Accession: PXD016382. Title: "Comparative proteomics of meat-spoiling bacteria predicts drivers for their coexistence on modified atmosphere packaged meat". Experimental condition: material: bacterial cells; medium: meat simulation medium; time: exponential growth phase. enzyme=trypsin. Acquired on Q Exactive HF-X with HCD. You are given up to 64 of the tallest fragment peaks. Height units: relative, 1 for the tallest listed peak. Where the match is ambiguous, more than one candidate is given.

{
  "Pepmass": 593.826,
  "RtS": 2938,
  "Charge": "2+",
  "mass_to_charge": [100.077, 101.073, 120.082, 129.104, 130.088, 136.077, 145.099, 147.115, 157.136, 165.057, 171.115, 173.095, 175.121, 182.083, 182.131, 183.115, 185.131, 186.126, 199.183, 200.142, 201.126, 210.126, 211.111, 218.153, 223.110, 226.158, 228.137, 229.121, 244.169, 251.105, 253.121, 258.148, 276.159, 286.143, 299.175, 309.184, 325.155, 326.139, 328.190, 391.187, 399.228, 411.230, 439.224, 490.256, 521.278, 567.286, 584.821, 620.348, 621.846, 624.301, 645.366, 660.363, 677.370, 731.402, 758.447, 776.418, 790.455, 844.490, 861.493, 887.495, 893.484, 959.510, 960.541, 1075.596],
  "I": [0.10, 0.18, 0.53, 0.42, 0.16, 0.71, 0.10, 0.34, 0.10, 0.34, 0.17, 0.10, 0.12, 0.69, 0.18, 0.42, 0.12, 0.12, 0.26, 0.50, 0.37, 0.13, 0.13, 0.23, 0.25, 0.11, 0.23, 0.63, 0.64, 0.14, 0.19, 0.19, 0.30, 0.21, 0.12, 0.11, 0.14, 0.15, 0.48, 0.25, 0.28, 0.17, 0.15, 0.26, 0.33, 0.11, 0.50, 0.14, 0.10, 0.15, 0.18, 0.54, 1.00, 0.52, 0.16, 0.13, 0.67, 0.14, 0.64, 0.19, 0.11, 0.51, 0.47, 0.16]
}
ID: QVDLAGIVDEK (confidence 0.99)
Mods: none | Chemical formula: C51H87N13O19 | Cleavages seen: 8 of 10 | Protein match: Zinc-dependent alcohol dehydrogenase family protein (KII88_01880, A0AB35FY11) | Protein's organism: Leuconostoc gelidum | Cleavage: one end was not made by the enzyme | Order not fixed by the main ion series: Q1-V2, G6-I7
Ions assigned:
mz,ion
147.115,y1
276.159,y2
391.187,y3
490.256,y4
660.363,y6
731.402,y7
844.490,y8
959.510,y9
228.137,b2
129.104,y1-H2O
130.088,y1-NH3
258.148,y2-H2O
521.278,y10-NH3++
210.126,b2-H2O
211.111,b2-NH3
325.155,b3-H2O
326.139,b3-NH3
439.224,b4-NH3
567.286,b6-NH3
893.484,b9-H2O
101.073,a1
200.142,a2
584.821,parent-H2O++
328.190,int. VDL
399.228,int. VDLA